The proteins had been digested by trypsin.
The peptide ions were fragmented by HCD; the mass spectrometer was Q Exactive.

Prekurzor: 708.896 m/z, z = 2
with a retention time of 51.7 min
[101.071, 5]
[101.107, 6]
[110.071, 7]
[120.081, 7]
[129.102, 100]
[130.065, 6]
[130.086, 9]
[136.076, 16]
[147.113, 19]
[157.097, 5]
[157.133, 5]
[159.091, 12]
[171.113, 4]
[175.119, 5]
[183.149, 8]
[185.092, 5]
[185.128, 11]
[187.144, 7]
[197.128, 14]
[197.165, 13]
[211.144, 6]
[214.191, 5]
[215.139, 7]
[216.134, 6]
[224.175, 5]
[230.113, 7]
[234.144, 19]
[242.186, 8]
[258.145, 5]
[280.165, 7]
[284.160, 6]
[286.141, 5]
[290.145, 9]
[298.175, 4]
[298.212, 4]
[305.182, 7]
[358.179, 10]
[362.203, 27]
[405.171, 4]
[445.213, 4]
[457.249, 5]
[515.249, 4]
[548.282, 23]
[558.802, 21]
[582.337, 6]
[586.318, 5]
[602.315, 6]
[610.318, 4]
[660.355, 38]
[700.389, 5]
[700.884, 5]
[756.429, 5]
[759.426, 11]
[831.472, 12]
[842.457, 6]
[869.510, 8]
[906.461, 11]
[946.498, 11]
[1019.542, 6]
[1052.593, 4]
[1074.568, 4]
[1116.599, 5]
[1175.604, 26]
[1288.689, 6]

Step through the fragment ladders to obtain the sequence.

Given a precursor m/z of 708.896 and a charge of 2+, the neutral mass equals 1415.777 Da.

y ladder from the C-terminus, baseline water + proton = 19.018:
y1 147.113: +128.095 = K
y2 234.144: +87.031 = S
y3 305.182: +71.038 = A
y4 362.203: +57.021 = G
y5 548.282: +186.079 = W
y(n) 831.472: +283.190 = residues not identified by this step
y(n) 946.498: +115.026 = D
y(n) 1175.604: +229.106 = tentatively Q + T, order unknown
y(n) 1288.689: +113.085 = L/I
Last y ion to MH+: 128.10 = K

The b ions, taken from the N-terminus, build up from a proton (1.007):
b2 242.186: +241.179 = tentatively K + L/I, order unknown
b(n) 586.318: +344.132 = residues not identified by this step
b(n) 756.429: +170.111 = tentatively A + V, or G + L/I, order unknown
b(n) 869.510: +113.081 = L/I

Combined: KL[229.106 Da]D[170.111 Da]LWGASK. These steps give only the mass of each gap. Any L could be I.

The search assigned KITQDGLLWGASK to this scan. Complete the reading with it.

- TQ: calculated 229.106, observed 229.106
- GL: calculated 170.106, observed 170.111
Peptide mass: 1415.777 Da (calculated).

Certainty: 99%
Interpreted peaks:
m/z 101.071: Imm-Q
m/z 101.107: a_1+
m/z 129.102: y_1-H2O+
m/z 130.086: y_1-NH3+
m/z 147.113: y_1+
m/z 159.091: Imm-W
m/z 214.191: a_2+
m/z 216.134: y_2-H2O+
m/z 224.175: b_2-H2O+
m/z 234.144: y_2+
m/z 242.186: b_2+
m/z 286.141: int. DGL
m/z 305.182: y_3+
m/z 362.203: y_4+
m/z 548.282: y_5+
m/z 586.318: b_5+
m/z 756.429: b_7+
m/z 831.472: y_8+
m/z 869.510: b_8+
m/z 946.498: y_9+
m/z 1175.604: y_11+
m/z 1288.689: y_12+